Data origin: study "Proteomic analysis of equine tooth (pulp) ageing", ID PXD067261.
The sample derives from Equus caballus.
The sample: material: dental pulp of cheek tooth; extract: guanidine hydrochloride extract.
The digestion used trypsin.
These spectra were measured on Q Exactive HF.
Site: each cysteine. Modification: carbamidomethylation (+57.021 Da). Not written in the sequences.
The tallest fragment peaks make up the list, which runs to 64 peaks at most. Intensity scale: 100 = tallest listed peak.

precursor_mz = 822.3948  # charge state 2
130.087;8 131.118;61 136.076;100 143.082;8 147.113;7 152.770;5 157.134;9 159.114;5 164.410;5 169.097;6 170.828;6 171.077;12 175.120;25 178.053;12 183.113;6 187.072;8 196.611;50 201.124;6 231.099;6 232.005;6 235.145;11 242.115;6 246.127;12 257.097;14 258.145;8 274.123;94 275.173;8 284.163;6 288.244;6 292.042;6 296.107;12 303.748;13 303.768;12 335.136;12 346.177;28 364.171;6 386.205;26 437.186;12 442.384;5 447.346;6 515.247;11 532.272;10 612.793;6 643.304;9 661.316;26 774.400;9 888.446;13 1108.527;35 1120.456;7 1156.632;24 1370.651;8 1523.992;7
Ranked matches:
1) LCYVGYNIEQEQK 0.99
Modified residues: only the fixed ones; Calculated mass: 1642.7661 Da; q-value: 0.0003; Protein match: Actin-related protein 2 (ACTR2, F6WM79); Protein positions: 218-230; Residues whose order the peaks leave open: L1-C2, G5-Y6, Q10-E11
Labelled peaks:
130.087  y1-NH3
136.076  imm(Y)
147.113  y1
246.127  a2
258.145  y2-NH3
274.123  b2
275.173  y2
335.136  int. GYN
386.205  y3-H2O
437.186  b3
515.247  y4-NH3
532.272  y4
643.304  y5-H2O
661.316  y5
774.400  y6
888.446  y7
1108.527  y9
1370.651  y11